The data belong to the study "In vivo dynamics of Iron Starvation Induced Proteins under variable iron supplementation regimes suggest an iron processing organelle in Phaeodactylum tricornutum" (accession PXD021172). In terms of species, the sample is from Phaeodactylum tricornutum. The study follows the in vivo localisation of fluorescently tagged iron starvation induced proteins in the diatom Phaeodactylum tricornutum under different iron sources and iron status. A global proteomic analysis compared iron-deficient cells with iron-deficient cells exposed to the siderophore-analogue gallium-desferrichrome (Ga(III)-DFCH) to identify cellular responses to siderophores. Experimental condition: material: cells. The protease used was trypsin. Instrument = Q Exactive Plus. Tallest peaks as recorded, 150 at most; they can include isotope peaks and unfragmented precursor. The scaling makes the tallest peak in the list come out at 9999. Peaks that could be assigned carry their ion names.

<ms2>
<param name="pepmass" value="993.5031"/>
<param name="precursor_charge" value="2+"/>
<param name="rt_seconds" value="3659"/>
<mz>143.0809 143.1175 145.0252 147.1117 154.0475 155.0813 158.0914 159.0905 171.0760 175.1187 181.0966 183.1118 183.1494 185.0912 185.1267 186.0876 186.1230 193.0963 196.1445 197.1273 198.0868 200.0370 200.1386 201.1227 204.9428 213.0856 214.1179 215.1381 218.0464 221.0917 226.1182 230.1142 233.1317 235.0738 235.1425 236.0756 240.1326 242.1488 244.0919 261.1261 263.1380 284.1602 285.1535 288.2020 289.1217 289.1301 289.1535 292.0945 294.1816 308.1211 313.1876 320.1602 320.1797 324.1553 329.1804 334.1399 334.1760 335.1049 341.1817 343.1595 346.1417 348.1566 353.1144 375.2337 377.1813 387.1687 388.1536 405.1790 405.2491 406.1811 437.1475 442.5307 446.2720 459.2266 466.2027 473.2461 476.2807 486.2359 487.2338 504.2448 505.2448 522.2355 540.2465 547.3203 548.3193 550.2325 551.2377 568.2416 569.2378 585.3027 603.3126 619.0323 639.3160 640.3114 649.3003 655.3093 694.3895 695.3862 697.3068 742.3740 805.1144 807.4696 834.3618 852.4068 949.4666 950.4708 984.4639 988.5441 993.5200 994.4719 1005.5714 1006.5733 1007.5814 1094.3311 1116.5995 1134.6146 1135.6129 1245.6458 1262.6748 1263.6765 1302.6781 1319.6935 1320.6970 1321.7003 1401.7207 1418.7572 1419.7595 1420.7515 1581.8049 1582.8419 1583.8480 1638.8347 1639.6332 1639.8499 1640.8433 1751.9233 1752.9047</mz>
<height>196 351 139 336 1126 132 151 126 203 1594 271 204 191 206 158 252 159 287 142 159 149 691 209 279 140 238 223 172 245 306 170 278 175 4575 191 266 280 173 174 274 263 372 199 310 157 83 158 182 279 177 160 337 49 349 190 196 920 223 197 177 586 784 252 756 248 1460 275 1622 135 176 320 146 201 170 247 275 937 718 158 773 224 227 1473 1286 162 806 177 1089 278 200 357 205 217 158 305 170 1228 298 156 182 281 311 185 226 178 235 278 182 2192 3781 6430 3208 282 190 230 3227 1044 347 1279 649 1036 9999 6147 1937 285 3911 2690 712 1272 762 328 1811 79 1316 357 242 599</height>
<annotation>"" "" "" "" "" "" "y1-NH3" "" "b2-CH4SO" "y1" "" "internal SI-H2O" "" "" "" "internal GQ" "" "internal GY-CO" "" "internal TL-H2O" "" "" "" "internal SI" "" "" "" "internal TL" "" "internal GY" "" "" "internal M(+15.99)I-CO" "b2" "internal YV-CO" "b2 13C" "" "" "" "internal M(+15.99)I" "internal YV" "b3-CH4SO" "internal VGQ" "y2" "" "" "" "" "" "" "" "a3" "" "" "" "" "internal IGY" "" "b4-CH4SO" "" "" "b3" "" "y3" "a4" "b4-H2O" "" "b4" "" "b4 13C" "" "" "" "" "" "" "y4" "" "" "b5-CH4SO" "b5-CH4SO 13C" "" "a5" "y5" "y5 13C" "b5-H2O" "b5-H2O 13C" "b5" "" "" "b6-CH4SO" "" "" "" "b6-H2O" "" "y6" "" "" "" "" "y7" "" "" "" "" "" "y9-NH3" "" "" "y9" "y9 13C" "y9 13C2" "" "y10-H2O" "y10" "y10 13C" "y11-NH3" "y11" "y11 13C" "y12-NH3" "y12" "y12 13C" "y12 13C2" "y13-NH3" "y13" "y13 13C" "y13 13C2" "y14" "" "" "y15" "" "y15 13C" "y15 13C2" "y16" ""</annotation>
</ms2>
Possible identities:
1. SM(+15.99)IGYVGQEPTLFATSIR (0.99)
Calculated monoisotopic mass: 1984.9928 Da
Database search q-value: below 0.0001
Protein: ABC transporter (PHATRDRAFT_21548, B7G341)
Protein positions: 508-525
Protein's organism: Phaeodactylum tricornutum
Residues the ladder does not order: S1-M2, P10-T11